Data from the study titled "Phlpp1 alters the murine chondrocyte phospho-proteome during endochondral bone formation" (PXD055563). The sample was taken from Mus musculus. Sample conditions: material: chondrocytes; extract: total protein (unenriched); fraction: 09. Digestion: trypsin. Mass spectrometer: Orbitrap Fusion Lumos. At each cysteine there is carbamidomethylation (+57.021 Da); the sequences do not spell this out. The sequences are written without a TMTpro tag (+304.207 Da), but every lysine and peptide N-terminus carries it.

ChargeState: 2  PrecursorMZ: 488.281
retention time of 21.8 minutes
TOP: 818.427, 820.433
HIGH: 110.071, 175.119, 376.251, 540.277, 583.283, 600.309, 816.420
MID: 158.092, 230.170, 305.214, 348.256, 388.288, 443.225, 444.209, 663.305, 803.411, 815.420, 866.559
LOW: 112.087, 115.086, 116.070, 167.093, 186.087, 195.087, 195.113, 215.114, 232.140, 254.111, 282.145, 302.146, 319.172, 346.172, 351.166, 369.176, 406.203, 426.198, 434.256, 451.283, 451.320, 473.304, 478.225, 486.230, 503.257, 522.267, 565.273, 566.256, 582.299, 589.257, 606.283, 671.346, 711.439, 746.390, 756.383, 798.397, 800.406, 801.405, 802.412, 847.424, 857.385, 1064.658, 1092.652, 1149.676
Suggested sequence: APPSSGR, 0.99
PTMs: only the fixed ones
Monoisotopic mass: 974.5470 Da
Bonds covered: 6 of 6
Measured neutral mass: 974.547 Da
Peak identities:
y1	175.119
y2	232.140
y3	319.172
y4	406.203
y5	503.257
y6	600.309
b1	376.251
b2	473.304
y1-NH3	158.092
y2-NH3	215.114
y3-NH3	302.146
y5-NH3	486.230
y6-H2O	582.299
y6-NH3	583.283
a1	348.256
int(PPS)	282.145
int(PPSS)	369.176
int(PPSSG)	426.198
imm R-NH3	112.087
whole tag	305.214